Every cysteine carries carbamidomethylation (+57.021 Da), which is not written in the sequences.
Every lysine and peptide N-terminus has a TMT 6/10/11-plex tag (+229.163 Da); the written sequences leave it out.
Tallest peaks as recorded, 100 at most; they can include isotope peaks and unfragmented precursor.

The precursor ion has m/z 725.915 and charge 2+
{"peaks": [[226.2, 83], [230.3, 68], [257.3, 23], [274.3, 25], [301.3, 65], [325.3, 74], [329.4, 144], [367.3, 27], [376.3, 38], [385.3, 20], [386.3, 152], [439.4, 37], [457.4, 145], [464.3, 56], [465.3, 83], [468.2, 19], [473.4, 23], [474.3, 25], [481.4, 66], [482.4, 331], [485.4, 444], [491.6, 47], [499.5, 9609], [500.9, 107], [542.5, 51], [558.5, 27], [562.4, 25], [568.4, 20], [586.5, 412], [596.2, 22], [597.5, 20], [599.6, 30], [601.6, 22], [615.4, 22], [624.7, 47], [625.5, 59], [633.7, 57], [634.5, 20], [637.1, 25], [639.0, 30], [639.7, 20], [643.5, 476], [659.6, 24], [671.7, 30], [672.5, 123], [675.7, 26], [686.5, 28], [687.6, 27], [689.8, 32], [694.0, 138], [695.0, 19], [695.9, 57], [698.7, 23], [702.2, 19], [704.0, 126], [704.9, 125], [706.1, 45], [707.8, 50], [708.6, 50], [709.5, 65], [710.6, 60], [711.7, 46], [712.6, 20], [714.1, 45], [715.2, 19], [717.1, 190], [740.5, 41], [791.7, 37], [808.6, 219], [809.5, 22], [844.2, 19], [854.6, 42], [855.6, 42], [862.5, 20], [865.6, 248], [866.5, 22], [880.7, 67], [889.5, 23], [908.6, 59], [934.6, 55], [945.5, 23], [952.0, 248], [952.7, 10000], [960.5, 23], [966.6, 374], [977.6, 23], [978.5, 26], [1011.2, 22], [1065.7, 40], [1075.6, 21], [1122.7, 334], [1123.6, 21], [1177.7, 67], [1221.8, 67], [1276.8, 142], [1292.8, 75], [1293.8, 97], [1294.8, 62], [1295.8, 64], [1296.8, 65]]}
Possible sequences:
1. VGVTGPPDPQVR (99%)
Modified residues: only the fixed ones
Formula: C61[13C]4H108N17[15N]O19
Theoretical neutral mass: 1449.8143 Da
Bonds covered: 5 of 11
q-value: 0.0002
Protein: Histone acetyltransferase KAT6A (KAT6A, Q92794)
Residues: 496-507
Organism: Homo sapiens
Precursor neutral mass: 1449.815 Da
Stretches of unproven order: G2-V3, P6-D8, P9-R12
Ions assigned: [(482.4, "y4-NH3"), (485.4, "b3"), (499.5, "y4"), (586.5, "b4"), (643.5, "b5"), (808.6, "y7"), (809.5, "y7 13C"), (865.6, "y8"), (866.5, "y8 13C"), (952.7, "b8"), (966.6, "y9"), (1122.7, "y11"), (1123.6, "y11 13C")]

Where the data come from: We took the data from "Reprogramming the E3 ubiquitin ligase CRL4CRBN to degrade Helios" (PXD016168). Material from Homo sapiens was analysed. Digestion of the proteins employed trypsin. Note that the data were acquired on Orbitrap Fusion Lumos with CID fragmentation. Fragment tolerance: 0.5 m/z.